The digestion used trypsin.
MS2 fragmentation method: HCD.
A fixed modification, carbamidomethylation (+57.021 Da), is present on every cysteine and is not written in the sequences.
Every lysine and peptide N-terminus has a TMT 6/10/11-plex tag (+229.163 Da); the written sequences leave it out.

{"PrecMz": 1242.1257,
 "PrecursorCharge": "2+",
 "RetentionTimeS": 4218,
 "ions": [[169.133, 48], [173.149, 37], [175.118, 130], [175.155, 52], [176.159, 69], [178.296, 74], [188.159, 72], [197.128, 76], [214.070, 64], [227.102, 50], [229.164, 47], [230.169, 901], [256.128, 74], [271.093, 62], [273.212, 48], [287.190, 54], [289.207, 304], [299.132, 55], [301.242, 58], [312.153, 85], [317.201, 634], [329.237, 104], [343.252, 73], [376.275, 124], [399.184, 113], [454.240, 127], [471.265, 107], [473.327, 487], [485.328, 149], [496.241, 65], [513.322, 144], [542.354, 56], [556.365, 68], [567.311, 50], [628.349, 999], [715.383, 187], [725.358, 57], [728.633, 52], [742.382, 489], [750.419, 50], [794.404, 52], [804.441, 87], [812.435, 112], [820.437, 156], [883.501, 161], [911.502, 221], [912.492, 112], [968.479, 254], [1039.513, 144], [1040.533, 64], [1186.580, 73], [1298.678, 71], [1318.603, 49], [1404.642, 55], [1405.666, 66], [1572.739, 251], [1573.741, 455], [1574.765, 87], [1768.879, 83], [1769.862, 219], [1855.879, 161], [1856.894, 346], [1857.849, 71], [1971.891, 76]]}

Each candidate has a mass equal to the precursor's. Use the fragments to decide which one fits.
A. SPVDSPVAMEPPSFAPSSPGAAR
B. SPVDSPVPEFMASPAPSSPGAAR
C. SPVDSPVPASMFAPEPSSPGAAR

Choose C, SPVDSPVPASMFAPEPSSPGAAR. Compare the matched b and y ions: 12 for A, 12 for B and 16 for C.

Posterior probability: 99%
Assigned peaks: b4 at 628.349 | whole tag at 230.169 | b1 at 317.201 | y8 at 742.382 | y16 M+1 at 1573.741 | y19 M+1 at 1856.894 | a1 at 289.207 | y10 at 968.479 | y16 at 1572.739 | b7 at 911.502 | b5 at 715.383 | a7 at 883.501 | y19 at 1855.879 | a3 at 485.328 | b3 at 513.322 | y11 at 1039.513 | y1 at 175.118 | y5-NH3 at 454.240 | internal PVDS at 399.184 | b6 at 812.435 | y5 at 471.265 | internal PVD at 312.153 | y18 at 1768.879 | internal PV at 197.128 | internal PAS at 256.128 | y12 at 1186.580 | internal PVDSP at 496.241 | y8-NH3 at 725.358 | y14 at 1404.642 | internal PE at 227.102 | internal PV-CO at 169.133